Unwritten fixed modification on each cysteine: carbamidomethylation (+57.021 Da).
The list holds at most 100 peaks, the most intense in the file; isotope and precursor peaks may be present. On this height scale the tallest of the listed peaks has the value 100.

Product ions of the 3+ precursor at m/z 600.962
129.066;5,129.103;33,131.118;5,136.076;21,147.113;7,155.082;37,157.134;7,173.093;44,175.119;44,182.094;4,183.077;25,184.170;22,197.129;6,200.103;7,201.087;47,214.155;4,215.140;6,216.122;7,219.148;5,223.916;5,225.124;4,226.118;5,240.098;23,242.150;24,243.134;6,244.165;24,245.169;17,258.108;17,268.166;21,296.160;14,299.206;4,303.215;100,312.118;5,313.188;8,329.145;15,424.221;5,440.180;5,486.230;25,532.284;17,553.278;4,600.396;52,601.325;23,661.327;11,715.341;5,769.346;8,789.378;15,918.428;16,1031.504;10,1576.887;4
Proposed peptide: EAIQAEQLEQEGGDKR
Estimated probability: 0.99
Close rivals: n/a
Elemental formula: C73H121N23O30
Theoretical neutral mass: 1799.8650 Da
Explained intensity: 54%
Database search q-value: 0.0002
Protein: N-acetyltransferase domain-containing protein (SMACR_05534, A0A8S8ZZ98)
Location: 166-181
Protein's organism: Sordaria macrospora
Order not fixed by the main ion series: E1-A2, I3-Q7, E9-Q10, G12-D14
What each peak is:
m/z 303.215: y2
m/z 201.087: b2
m/z 175.119: y1
m/z 173.093: a2
m/z 183.077: b2-H2O
m/z 242.150: int. IQ
m/z 240.098: int. EQ-H2O
m/z 258.108: int. EQ
m/z 532.284: y5
m/z 918.428: y8
m/z 329.145: int. QAE
m/z 296.160: b3-H2O
m/z 661.327: y6
m/z 1031.504: y9
m/z 313.188: int. AIQ
m/z 200.103: int. QA
m/z 243.134: int. LE
m/z 215.140: int. LE-CO
m/z 424.221: b4-H2O
m/z 225.124: int. LE-H2O
m/z 214.155: int. IQ-CO

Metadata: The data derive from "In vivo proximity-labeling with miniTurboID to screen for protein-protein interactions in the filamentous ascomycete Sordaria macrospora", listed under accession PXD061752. The sample analysed here came from Sordaria macrospora. Proteolysis: trypsin. Recorded on Q Exactive HF. Note that fragments of known charge are reported as if singly charged.